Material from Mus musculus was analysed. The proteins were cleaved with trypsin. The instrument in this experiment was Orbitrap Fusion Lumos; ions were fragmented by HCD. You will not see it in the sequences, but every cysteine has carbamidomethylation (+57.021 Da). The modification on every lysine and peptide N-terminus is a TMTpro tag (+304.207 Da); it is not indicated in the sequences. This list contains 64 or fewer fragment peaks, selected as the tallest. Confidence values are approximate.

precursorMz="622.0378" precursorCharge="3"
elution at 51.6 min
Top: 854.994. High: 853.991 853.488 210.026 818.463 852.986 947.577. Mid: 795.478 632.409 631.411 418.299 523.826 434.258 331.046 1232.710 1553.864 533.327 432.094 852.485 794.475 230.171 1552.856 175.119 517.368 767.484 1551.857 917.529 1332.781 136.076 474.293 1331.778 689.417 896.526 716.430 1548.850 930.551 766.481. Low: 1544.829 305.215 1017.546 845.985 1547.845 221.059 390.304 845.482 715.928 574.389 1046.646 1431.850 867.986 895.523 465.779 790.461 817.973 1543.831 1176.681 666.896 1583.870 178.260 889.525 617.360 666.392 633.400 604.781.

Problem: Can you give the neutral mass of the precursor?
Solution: Multiplying (m/z − 1.00728) by 3 gives a neutral mass of 1863.092 Da.

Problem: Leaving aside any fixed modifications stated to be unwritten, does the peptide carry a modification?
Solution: No, none.

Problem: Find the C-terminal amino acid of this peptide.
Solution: Arginine, symbol R.

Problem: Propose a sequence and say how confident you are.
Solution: EVVGEVPGKWR
Confidence: 99%
Other possibilities: -

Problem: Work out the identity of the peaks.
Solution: 818.463 (b_5), 947.577 (y_5), 523.826 (y_6++), 434.258 (b_1), 1232.710 (y_8), 533.327 (b_2), 175.119 (y_1), 917.529 (b_6), 1332.781 (y_9 13C), 474.293 (y_5++), 1331.778 (y_9), 689.417 (b_4), 716.430 (y_10++ 13C), 930.551 (y_5-NH3), 305.215 (intact tag), 715.928 (y_10++), 1046.646 (y_6), 465.779 (y_5-NH3++), 790.461 (a_5), 666.896 (y_9++ 13C), 666.392 (y_9++)